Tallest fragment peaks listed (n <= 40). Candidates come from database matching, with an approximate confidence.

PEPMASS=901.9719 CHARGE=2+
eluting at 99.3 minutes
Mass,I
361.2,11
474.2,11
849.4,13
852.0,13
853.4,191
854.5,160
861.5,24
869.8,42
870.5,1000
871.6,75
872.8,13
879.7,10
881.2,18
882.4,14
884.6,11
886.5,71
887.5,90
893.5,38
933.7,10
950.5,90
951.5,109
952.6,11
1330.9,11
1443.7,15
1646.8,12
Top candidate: [TMT6plex]-MLTYDPM[Oxidation]LLFTGR - 0.85; anything else - 0.15
Formula: C79[13C]4H132N17[15N]O22S2 | Theoretical neutral mass: 1801.9310 Da | Mass error: -0.9 ppm | Intensity explained: 14% | Bond coverage: 1 of 12 | Species: Homo sapiens
Assignments:
ion	m/z
b1	361.2
b5 or y7	853.4
y8 or b6	950.5

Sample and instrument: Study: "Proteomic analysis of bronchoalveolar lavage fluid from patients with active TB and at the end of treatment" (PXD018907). The sample was prepared from Homo sapiens. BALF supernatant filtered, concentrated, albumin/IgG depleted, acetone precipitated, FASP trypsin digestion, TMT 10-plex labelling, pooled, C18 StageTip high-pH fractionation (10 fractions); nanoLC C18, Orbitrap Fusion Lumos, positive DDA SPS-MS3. Sample conditions: material: bronchoalveolar lavage fluid supernatant; mixed groups: active TB pretreatment and end of treatment in one TMT set; extract: albumin and IgG depleted, C18 StageTip fractionated peptides; fraction: fraction 8. Proteins were subjected to digestion with trypsin. Instrument used: Orbitrap Fusion Lumos. Fragmentation used: CID. MS2 resolution: low (0.5 m/z tolerance).